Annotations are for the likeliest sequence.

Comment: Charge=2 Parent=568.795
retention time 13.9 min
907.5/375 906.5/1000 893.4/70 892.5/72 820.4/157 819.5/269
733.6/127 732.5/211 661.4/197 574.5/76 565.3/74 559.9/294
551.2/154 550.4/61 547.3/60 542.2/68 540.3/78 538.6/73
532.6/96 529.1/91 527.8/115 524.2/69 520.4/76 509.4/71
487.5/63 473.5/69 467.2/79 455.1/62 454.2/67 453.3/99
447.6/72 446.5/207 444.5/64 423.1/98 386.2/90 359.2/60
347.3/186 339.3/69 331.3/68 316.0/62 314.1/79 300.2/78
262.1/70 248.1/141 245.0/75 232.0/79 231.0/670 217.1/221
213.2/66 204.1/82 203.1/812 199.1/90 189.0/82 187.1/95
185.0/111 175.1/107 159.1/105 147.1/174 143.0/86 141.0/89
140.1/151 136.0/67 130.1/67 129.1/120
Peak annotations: 147.1 (y1), 248.1 (y2), 347.3 (y3), 446.5 (y4), 574.5 (y5), 661.4 (y6), 331.3 (y6(2+)), 732.5 (y7), 819.5 (y8), 906.5 (y9), 231.0 (b2), 129.1 (y1-H2O), 213.2 (b2-H2O), 300.2 (b3-H2O), 203.1 (a2), 559.9 (parent-H2O(2+)), 447.6 (y4 isotope), 733.6 (y7 isotope), 820.4 (y8 isotope), 907.5 (y9 isotope)
ID: TESSASQVVTK [99%]
PTMs: none
Elemental formula: C46H81N13O20
Intensity explained: 58%
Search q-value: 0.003
From protein: Erythrocyte membrane protein band 4.1 like 3 (Epb41l3, A0A5F8MPE1)
Residues: 737-747
Protein's organism: Mus musculus
Precursor neutral mass: 1135.575 Da
Peptide ends: one end was not made by the enzyme
Order not shown by the fragments: T1-E2

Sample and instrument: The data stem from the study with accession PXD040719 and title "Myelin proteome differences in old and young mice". Material from Mus musculus was analysed. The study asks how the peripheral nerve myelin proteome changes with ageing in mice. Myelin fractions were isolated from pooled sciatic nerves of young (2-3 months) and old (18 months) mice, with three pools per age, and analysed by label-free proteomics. Recorded for this sample: strain: C57BL/6J; material: sciatic nerve myelin fraction (pooled nerves); extract: myelin isolated by sucrose gradient ultracentrifugation. The digest was prepared with trypsin. Mass spectrometer Orbitrap Fusion Lumos, fragmentation HCD. Fragments were measured at unit resolution, so match them within 0.5 m/z.